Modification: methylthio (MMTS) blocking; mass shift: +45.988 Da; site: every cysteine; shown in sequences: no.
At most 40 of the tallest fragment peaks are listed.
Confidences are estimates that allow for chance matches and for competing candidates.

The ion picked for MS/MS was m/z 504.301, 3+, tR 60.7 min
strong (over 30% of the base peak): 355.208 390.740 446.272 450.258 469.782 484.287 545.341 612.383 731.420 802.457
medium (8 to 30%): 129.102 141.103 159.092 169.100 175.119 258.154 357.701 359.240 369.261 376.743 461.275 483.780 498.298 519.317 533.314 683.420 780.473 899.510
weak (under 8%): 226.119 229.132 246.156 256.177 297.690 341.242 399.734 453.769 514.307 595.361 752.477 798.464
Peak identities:
ion	m/z
y1 +R	175.119
y2 +A	246.156
y3 +I	359.240
y4 +S	446.272
y5 +V	545.341
y6 +W	731.420
y7 +A	802.457
y8 +P	899.510
y8²⁺	450.258
y9²⁺ +K	514.307
b2 +RV	256.177
b3 +L	369.261
b4 +D	484.287
b5 +K	612.383
b7 +PA	780.473
b7²⁺	390.740
b8²⁺ +W	483.780
b9²⁺ +V	533.314
y2-NH3	229.132
y6-NH3²⁺	357.701
b5-NH3	595.361
b5-H2O²⁺	297.690
a7	752.477
parent-H2O³⁺	498.298
immonium W	159.092
Sequence: RVLDKPAWVSIAR
Chance of being right: 99%
Other contenders: -
Chemical formula: C69H115N21O17 | Matched intensity: 75% | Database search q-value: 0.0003 | Residues the ladder does not order: R1-V2

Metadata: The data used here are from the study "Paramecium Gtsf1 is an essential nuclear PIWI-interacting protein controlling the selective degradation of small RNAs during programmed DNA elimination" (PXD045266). The analysed material came from Paramecium triaurelia. The sample: strain: 51; material: whole cells; time: about 1.5 h before onset of autogamy; extract: anti-FLAG immunoprecipitation. Proteins were cut into peptides with trypsin. MS used: LTQ Orbitrap Elite.